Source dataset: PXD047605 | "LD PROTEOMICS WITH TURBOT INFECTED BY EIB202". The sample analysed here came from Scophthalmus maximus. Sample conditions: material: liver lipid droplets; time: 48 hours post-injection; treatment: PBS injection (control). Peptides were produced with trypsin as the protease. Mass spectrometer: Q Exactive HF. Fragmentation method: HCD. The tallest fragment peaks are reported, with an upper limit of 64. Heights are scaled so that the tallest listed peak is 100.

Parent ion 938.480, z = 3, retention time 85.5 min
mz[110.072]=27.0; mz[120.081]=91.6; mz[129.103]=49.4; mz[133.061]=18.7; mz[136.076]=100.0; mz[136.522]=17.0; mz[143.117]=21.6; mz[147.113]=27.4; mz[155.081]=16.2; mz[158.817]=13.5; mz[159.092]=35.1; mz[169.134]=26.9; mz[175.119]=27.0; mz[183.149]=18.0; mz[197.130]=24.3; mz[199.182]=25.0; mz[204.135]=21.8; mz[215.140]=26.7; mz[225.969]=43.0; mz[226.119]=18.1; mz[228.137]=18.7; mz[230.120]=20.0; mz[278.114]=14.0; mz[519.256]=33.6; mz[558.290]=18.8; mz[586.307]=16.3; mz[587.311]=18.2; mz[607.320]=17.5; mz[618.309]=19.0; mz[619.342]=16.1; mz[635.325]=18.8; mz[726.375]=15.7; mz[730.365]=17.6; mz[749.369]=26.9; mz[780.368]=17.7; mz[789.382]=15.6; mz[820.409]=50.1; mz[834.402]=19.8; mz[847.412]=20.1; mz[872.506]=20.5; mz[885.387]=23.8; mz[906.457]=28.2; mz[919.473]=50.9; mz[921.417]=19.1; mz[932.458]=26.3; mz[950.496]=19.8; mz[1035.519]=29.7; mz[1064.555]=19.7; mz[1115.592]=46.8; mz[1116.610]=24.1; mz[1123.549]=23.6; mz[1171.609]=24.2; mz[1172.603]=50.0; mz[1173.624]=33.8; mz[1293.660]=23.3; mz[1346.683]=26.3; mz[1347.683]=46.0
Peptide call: DKPFFPTLINYMSSGPVVAMVWEGK, 0.90
Chemical formula: C132H197N29O35S2
Calculated monoisotopic mass: 2812.3968 Da
Bonds covered: 11 of 24
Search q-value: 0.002
Fragment annotation:
| m/z | ion |
|---|---|
| 120.08 | imm. F |
| 129.10 | y(1)-H2O |
| 136.08 | imm. Y |
| 147.11 | y(1) |
| 155.08 | internal GP |
| 159.09 | imm. W |
| 169.13 | internal PV-CO |
| 197.13 | internal PV |
| 204.14 | y(2) |
| 215.14 | internal TL |
| 226.12 | b(2)-H2O |
| 228.14 | internal IN |
| 278.11 | internal NY |
| 519.26 | y(4) |
| 558.29 | y(10)^2 |
| 587.31 | b(10)^2 |
| 635.33 | b(5) |
| 730.37 | y(14)-H2O^2 |
| 749.37 | y(6) |
| 820.41 | y(7) |
| 919.47 | y(8) |
| 932.46 | precursor-H2O^3 |
| 1115.59 | y(10) |
| 1172.60 | y(11) |
| 1173.62 | b(10) |
| 1346.68 | y(13) |